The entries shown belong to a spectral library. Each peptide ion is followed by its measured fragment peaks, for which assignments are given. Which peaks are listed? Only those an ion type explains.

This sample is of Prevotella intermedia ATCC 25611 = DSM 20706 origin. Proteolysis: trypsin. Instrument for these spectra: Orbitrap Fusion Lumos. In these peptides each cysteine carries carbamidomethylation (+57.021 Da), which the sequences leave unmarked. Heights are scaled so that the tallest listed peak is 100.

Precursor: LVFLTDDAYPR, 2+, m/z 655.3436
120.081 33 imm F
136.076 7 imm Y
175.119 4 y(1)
185.165 64 a(2)
213.160 50 b(2)
215.139 4 int LT
233.165 23 int FL-CO
247.144 3 int VF
255.145 7 y(2)-NH3
261.160 13 int FL
272.172 14 y(2)
360.229 20 b(3)
362.207 4 int FLT
435.235 8 y(3)
506.273 26 y(4)
540.263 7 y(9)-H2O^2
621.300 20 y(5)
736.326 22 y(6)
837.374 100 y(7)
932.446 4 y(8)-H2O
950.457 45 y(8)
1079.519 3 y(9)-H2O
1097.525 83 y(9)
Est. probability: 99%

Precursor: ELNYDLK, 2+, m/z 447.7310
84.044 25 imm E-H2O
84.081 16 imm K-NH3
86.096 83 imm L/I
87.055 23 imm N
102.055 20 a(1)
129.102 41 y(1)-H2O
130.086 34 y(1)-NH3
136.076 30 imm Y
147.113 75 y(1)
215.139 72 a(2)
225.124 35 b(2)-H2O
228.135 7 int LN
242.187 11 y(2)-H2O
243.134 7 b(2)
250.119 13 int NY-CO
260.197 100 y(2)
278.114 23 int NY
279.098 12 int YD
339.167 53 b(3)-H2O
375.224 43 y(3)
393.141 43 int NYD
538.288 52 y(4)
635.304 51 y(5)-NH3
652.331 72 y(5)
765.413 9 y(6)
Est. probability: 99%

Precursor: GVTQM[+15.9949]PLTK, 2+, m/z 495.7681
84.080 9 imm K-NH3
86.096 18 imm L/I
129.102 100 a(2)
130.086 9 y(1)-NH3
147.113 18 y(1)
157.097 22 b(2)
212.103 4 int TQ-H2O
230.113 15 int TQ
248.161 14 y(2)
367.199 5 y(6)^2
377.149 5 int TQM[+15.9949]
408.718 4 y(7)-H2O^2
417.723 12 y(7)^2
458.297 29 y(4)
486.763 5 parent-H2O^2
487.266 5 parent-H2O^2 13C
541.335 6 y(5)-CH4SO
605.333 26 y(5)
669.396 4 y(6)-CH4SO
716.367 7 y(6)-NH3
733.391 10 y(6)
770.440 20 y(7)-CH4SO
834.439 33 y(7)
Est. probability: 99%